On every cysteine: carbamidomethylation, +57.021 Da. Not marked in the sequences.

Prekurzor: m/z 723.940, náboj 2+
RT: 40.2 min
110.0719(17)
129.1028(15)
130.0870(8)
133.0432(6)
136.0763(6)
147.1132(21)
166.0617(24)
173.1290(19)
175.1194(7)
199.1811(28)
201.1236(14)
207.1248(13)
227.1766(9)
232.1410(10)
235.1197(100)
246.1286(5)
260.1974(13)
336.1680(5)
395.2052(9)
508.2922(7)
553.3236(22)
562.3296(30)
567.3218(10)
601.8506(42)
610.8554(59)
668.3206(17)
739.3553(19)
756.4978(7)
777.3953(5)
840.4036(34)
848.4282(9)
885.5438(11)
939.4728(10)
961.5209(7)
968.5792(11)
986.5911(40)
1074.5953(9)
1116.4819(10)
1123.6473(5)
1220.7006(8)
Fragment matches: 147.11 [y1+] | 260.20 [y2+] | 756.50 [y7+] | 885.54 [y8+] | 986.59 [y9+] | 1123.65 [y10+] | 1220.70 [y11+] | 610.86 [y11++] | 227.18 [b2+] | 562.33 [b5+] | 1074.60 [b10+] | 129.10 [y1-H2O+] | 130.09 [y1-NH3+] | 968.58 [y9-H2O+] | 553.32 [y10-H2O++] | 601.85 [y11-H2O++] | 199.18 [a2+] | 207.12 [int(PH-CO)] | 235.12 [int(PH)] | 336.17 [int(PHT)] | 110.07 [immonium H]
Putative peptide: LIPHTEALQALLK
Certainty: confident
Modifications: none
Elemental formula: C67H115N17O18
Backbone bonds with an ion: 8 of 12
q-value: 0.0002
Source protein: Apolipoprotein B-100 (LOC106571178, A0A1S3M854)
Residues: 1182-1194
Organism: Salmo salar
Observed mass: 1445.865 Da
Further peaks fit a co-eluting peptide: VTMEHSGMSVGLVTACLYGR (3+), giving 175.12 [y1+] | 201.12 [b2+] | 232.14 [y2+] | 395.21 [y3+] | 508.29 [y4+] | 668.32 [y5+] | 739.36 [y6+] | 840.40 [y7+] | 939.47 [y8+] | 1116.48 [b11+]

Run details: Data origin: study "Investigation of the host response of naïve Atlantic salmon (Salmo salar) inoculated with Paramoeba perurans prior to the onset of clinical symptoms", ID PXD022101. Taxonomy: Salmo salar. For digestion, trypsin was used. These are HCD spectra acquired on Q Exactive.